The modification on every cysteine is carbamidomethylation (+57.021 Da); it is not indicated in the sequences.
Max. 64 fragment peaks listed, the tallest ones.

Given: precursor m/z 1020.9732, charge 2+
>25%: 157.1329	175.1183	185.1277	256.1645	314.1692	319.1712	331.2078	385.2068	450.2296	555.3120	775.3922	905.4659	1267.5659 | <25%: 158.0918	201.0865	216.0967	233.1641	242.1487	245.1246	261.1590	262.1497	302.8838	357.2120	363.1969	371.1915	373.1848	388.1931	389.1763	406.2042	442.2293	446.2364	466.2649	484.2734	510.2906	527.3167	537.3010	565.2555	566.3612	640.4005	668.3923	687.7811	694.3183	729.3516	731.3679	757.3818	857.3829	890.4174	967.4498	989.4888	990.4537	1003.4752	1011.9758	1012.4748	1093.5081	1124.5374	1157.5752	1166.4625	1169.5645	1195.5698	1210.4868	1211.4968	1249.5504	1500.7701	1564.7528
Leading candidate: no confident match

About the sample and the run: The sample was sourced from Mus musculus. Recorded for this sample: genotype: wild type; treatment: anti-DBT antibody pull-down. Digestion protease: trypsin. Recorded with HCD fragmentation (instrument: Q Exactive).